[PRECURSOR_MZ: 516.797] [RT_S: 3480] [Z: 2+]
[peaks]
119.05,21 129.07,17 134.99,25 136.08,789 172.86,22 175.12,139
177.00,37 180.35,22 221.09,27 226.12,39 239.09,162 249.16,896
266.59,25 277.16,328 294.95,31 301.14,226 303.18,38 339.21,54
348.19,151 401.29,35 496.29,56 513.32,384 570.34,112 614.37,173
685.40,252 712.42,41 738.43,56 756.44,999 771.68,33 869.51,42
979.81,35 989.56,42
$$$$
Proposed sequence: YLAATPLQR
Posterior probability: 0.99
Mods: none
Elemental formula: C47H77N13O13
Explained intensity: 81%
Measured neutral mass: 1031.579 Da
Order taken from the database: Y1-L2, P6-L7
Ions assigned: 136.08 -> Y immonium; 175.12 -> y1; 249.16 -> a2; 277.16 -> b2; 303.18 -> y2; 339.21 -> int. PLQ; 348.19 -> b3; 496.29 -> y4-NH3; 513.32 -> y4; 614.37 -> y5; 685.40 -> y6; 738.43 -> y7-H2O; 756.44 -> y7

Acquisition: The material is from Homo sapiens. Peptides were produced with trypsin as the protease. The spectra were recorded with HCD fragmentation.